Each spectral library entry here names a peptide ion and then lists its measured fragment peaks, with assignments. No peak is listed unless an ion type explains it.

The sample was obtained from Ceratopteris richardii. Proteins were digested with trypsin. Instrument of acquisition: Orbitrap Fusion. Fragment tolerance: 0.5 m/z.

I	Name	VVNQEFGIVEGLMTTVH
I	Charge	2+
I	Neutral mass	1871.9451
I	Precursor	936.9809
(457.20,27) = y4
(570.20,19) = b5
(588.17,17) = y5
(683.29,14) = y6-18
(689.35,28) = a6
(701.28,14) = y6
(717.30,20) = b6
(758.38,50) = y7
(759.32,31) = y7 iso1
(870.36,23) = b8-17
(887.35,95) = y8
(927.80,12) = precursor-18^2+
(986.42,100) = y9
(1115.41,31) = b10
(1116.41,14) = b10 iso1
(1156.62,61) = y11
(1157.57,31) = y11 iso1
(1303.66,57) = y12
(1304.60,28) = y12 iso1
(1416.79,13) = b13
(1417.73,13) = b13 iso1
How sure: very high, 99%